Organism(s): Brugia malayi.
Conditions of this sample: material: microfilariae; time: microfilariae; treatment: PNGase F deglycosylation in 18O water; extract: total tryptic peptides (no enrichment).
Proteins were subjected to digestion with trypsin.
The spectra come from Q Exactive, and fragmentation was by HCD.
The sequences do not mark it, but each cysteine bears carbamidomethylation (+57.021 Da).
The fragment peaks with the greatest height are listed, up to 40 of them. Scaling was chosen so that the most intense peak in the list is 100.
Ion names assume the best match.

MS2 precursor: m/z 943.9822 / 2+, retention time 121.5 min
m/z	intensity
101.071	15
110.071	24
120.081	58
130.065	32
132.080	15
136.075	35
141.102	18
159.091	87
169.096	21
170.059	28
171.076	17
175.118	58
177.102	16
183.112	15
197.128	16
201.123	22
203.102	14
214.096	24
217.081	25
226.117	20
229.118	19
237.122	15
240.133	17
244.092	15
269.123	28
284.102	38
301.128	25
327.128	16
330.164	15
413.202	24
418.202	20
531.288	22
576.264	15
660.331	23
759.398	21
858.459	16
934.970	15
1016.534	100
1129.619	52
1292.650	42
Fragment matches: 175.118 = y1+, 418.202 = y3+, 531.288 = y4+, 660.331 = y5+, 759.398 = y6+, 858.459 = y7+, 1016.534 = y9+, 1129.619 = y10+, 301.128 = b2+, 284.102 = b2-NH3+, 934.970 = precursor-H2O++, 183.112 = internal TV-H2O, 201.123 = internal TV, 229.118 = internal VE, 244.092 = internal EN, 101.071 = immonium Q, 159.091 = immonium W
Possible identities:
#1 WNTENLLGTVVEIQDR | near certain
Calculated mass: 1885.9534 Da | Mass error: -1.9 ppm | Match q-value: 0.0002 | From protein: Probable voltage-dependent anion-selective channel, putative (Bma-vdac-1, A0A4E9ETX3)